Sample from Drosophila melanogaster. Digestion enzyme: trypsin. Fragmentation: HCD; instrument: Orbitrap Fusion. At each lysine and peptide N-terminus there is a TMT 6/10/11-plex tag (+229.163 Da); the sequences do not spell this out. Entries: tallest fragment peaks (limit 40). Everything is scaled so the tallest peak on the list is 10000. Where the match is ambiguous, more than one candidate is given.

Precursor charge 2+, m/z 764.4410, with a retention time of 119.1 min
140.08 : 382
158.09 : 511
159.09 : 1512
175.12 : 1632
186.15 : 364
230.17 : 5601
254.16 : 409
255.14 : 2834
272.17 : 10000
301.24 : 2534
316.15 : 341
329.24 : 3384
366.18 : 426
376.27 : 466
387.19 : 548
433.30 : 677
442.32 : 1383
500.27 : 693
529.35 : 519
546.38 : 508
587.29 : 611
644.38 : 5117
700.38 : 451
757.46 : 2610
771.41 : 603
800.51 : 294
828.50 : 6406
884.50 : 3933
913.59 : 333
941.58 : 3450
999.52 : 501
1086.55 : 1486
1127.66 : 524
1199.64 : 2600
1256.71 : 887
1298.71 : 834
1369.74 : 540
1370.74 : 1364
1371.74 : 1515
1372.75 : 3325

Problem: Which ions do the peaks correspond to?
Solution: 175.12 -> y1+ | 272.17 -> y2+ | 587.29 -> y4+ | 700.38 -> y5+ | 771.41 -> y6+ | 884.50 -> y7+ | 999.52 -> y8+ | 500.27 -> y8++ | 1086.55 -> y9+ | 1199.64 -> y10+ | 329.24 -> b1+ | 442.32 -> b2+ | 529.35 -> b3+ | 644.38 -> b4+ | 757.46 -> b5+ | 828.50 -> b6+ | 941.58 -> b7+ | 1127.66 -> b8+ | 1256.71 -> b9+ | 158.09 -> y1-NH3+ | 254.16 -> y2-H2O+ | 255.14 -> y2-NH3+ | 301.24 -> a1+ | 800.51 -> a6+ | 913.59 -> a7+ | 316.15 -> internal-LSD | 387.19 -> internal-SDLA | 159.09 -> imm. W | 230.17 -> cleaved tag

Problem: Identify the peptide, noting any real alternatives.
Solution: VLSDLAIWEPR (almost certain)

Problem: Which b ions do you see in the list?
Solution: b1, b2, b3, b4, b5, b6, b7, b8 and b9.